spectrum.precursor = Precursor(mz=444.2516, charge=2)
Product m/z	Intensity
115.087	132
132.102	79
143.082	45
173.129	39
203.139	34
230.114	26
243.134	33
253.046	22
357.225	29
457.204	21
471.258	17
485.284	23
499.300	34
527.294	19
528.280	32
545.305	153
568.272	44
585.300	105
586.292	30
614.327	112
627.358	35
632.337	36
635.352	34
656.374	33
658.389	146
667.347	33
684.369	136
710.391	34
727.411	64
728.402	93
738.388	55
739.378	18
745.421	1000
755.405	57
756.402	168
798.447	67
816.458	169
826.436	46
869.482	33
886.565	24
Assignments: 132.102 = y1 +L, 545.305 = y4 +RQE, 658.389 = y5 +L, 745.421 = y6 +S, 816.458 = y7 +A, 143.082 = b2 +AA, 230.114 = b3 +S, 499.300 = b5 +LR, 627.358 = b6 +Q, 756.402 = b7 +E, 243.134 = y2-H2O, 527.294 = y4-H2O, 528.280 = y4-NH3, 727.411 = y6-H2O, 798.447 = y7-H2O, 738.388 = b7-H2O, 739.378 = b7-NH3, 115.087 = a2, 728.402 = a7, 357.225 = int SLR, 485.284 = int SLRQ
Match: AASLRQEL, probability 0.99
Precursor error: +1.6 ppm | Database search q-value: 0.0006 | From protein: Coiled-coil alpha-helical rod protein 1 (CCHCR1, Q8TD31) | Residues: 583-590 | Organism: Homo sapiens | Precursor neutral mass: 886.489 Da | Order taken from the database: none

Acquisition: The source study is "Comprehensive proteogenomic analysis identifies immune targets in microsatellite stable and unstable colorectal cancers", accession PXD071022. Biological source: Homo sapiens. Experimental condition: material: primary tumor tissue (colon); clinical group: colorectal adenocarcinoma; extract: HLA class I peptides (W6/32 immunoprecipitation). No protease was added before measurement. The spectra were recorded on Orbitrap Ascend.